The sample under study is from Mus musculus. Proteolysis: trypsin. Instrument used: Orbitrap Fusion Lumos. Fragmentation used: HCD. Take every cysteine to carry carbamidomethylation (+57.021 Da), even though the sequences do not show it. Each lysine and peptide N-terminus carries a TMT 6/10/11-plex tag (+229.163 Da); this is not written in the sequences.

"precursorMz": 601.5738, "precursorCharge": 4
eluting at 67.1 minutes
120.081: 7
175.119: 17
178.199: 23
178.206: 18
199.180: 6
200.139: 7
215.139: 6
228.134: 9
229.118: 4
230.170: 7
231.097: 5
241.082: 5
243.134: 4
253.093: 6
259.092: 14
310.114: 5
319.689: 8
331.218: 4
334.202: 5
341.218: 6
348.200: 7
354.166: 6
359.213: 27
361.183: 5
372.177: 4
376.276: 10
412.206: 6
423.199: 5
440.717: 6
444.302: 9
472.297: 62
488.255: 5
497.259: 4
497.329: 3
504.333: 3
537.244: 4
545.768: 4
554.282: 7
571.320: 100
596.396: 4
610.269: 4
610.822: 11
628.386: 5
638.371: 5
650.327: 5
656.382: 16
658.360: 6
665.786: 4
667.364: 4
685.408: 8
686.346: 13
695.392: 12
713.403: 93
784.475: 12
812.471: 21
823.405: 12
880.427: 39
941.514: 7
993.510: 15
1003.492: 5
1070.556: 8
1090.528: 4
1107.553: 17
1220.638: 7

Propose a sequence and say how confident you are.
ELPSGVEELLNLGHDPLADR
Match probability: 99%

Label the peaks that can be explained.
mz,ion
175.119,y1
200.139,internal LN-CO
215.139,internal EL-CO
228.134,internal LN
229.118,internal VE
230.170,intact tag
231.097,internal EE-CO
241.082,internal EE-H2O
243.134,internal EL
253.093,internal HD
259.092,internal EE
310.114,internal GHD
331.218,a1
341.218,internal LLN
354.166,internal EEL-H2O
359.213,b1
361.183,y3
372.177,internal EEL
412.206,y7++
423.199,internal LGHD
440.717,y8++
444.302,a2
472.297,b2
488.255,y13+++
497.259,y9++
545.768,y10-NH3++
554.282,y10++
571.320,y5
610.822,y11++
628.386,a4
638.371,b4-H2O
656.382,b4
658.360,y12-H2O++
667.364,y12++
685.408,a5
686.346,y6
695.392,b5-H2O
713.403,b5
784.475,a6
812.471,b6
823.405,y7
880.427,y8
941.514,b7
993.510,y9
1070.556,b8
1090.528,y10-NH3
1107.553,y10
1220.638,y11

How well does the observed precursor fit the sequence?
+0.7 ppm, based on a calculated m/z of 601.5734.

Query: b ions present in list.
b1, b2, b4, b5, b6, b7 and b8.

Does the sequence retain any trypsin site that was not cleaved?
The peptide contains none.

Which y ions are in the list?
y1, y3, y5, y6, y7, y8, y9, y10, y11, y12 and y13.